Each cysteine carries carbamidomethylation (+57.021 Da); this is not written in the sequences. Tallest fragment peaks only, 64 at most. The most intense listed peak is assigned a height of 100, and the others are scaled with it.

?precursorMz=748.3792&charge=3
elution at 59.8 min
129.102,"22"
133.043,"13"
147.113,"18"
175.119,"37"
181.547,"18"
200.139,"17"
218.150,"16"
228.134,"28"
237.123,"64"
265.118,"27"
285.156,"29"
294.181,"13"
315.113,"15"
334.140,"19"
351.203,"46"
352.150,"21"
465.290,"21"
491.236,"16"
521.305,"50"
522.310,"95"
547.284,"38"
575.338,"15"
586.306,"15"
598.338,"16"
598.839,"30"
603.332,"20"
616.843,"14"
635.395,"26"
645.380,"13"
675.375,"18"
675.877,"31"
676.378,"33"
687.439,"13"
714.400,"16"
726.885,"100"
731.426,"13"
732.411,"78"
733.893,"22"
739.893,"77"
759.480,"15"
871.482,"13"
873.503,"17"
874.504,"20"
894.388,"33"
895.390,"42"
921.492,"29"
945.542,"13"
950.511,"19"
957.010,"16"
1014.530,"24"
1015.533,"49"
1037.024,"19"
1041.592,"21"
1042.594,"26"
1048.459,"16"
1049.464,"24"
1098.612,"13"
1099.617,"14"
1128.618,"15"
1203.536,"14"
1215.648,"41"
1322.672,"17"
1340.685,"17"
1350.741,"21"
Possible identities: {"ATCAPQHGAPGPGPADASK(+56.03)VVAK": "toss-up"}
Fragment matches:
129.102,"22" "y1-H2O"
133.043,"13" "C(cam) immonium"
147.113,"18" "y1"
175.119,"37" "?"
181.547,"18" "?"
200.139,"17" "y2-H2O"
218.150,"16" "y2"
228.134,"28" "?"
237.123,"64" "?"
265.118,"27" "?"
285.156,"29" "?"
294.181,"13" "?"
315.113,"15" "b3-H2O"
334.140,"19" "?"
351.203,"46" "?"
352.150,"21" "?"
465.290,"21" "?"
491.236,"16" "?"
521.305,"50" "y10++"
522.310,"95" "?"
547.284,"38" "?"
575.338,"15" "?"
586.306,"15" "?"
598.338,"16" "y12++"
598.839,"30" "?"
603.332,"20" "?"
616.843,"14" "?"
635.395,"26" "?"
645.380,"13" "?"
675.375,"18" "y14++"
675.877,"31" "?"
676.378,"33" "?"
687.439,"13" "y6"
714.400,"16" "?"
726.885,"100" "?"
731.426,"13" "?"
732.411,"78" "?"
733.893,"22" "?"
739.893,"77" "?"
759.480,"15" "?"
871.482,"13" "?"
873.503,"17" "y8"
874.504,"20" "?"
894.388,"33" "b9"
895.390,"42" "?"
921.492,"29" "?"
945.542,"13" "?"
950.511,"19" "?"
957.010,"16" "?"
1014.530,"24" "?"
1015.533,"49" "?"
1037.024,"19" "?"
1041.592,"21" "y10"
1042.594,"26" "y10 iso1"
1048.459,"16" "b11"
1049.464,"24" "?"
1098.612,"13" "y11"
1099.617,"14" "y11 iso1"
1128.618,"15" "?"
1203.536,"14" "?"
1215.648,"41" "?"
1322.672,"17" "?"
1340.685,"17" "?"
1350.741,"21" "?"

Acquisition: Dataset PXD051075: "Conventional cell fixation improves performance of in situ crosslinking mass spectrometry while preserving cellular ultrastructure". Organisms in this study: Escherichia coli and Homo sapiens. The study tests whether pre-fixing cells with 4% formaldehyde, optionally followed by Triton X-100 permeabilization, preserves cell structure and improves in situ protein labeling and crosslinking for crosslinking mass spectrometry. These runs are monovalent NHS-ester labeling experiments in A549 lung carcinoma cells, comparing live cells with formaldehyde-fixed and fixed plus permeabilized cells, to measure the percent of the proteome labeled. Sample details: strain: A549; material: cells; treatment: no fixation; dose: 1 mM labeling reagent; time: 30 min labeling; medium: Ham's F-12K with 10% FBS. Protein cleavage by trypsin. The fragmentation method was HCD, and the measurements were made on Orbitrap Eclipse.